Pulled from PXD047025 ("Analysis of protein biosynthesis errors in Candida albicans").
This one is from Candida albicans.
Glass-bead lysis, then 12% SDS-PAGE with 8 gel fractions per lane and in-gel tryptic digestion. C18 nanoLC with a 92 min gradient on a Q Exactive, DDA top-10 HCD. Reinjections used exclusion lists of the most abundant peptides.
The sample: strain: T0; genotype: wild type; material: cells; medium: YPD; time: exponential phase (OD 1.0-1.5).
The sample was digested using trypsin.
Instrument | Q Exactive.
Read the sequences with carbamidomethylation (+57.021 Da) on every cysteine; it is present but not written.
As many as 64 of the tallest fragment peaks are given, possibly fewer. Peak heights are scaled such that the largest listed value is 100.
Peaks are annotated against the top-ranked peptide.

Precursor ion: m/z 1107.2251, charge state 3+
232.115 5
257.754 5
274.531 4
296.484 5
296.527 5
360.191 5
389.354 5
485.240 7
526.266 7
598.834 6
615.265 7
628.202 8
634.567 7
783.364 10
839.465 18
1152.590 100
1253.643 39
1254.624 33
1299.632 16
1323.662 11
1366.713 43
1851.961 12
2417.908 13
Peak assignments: y4 526.266, b5 615.265, b7-H2O 783.364, y7 839.465, y10 1152.590, y11 1253.643, b12 1299.632, y12 1366.713
Proposed peptides: {"GFCHLSVGQEAIAVGIENAITPTDTVITSYR": 0.60}
Observed mass: 3318.653 Da